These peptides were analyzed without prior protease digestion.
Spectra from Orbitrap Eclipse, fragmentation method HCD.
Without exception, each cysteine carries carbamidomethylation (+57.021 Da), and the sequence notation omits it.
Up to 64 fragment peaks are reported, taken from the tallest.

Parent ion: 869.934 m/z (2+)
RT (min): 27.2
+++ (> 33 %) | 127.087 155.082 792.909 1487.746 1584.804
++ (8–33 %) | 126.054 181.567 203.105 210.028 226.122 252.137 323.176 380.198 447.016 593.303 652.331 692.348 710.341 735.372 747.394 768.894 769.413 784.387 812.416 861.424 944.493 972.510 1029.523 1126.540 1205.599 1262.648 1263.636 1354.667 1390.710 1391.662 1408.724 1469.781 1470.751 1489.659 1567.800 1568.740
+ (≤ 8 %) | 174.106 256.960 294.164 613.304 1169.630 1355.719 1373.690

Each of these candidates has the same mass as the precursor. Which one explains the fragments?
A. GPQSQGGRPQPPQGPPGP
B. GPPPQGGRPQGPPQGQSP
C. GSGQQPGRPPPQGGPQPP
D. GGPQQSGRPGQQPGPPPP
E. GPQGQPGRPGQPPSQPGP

Answer B: GPPPQGGRPQGPPQGQSP.

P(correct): 99%
Labelled peaks:
  1584.804 y16
  1487.746 y15
  127.087 a2
  155.082 b2
  792.909 y16(2+)
  1262.648 y13
  252.137 b3
  812.416 b17(2+)
  747.394 b8
  1029.523 b11
  768.894 b16(2+)
  1567.800 y16-NH3
  972.510 b10
  784.387 y16-NH3(2+)
  1470.751 y15-NH3
  1390.710 y14
  203.105 y2
  710.341 y7
  323.176 internal-PPQ
  1391.662 b15-NH3
  735.372 y15-H2O(2+)
  226.122 internal-PQ
  380.198 internal-PPQG
  1408.724 b15
  861.424 parent-NH3(2+)
  1205.599 y12
  692.348 y7-H2O
  613.304 y6
  1373.690 y14-NH3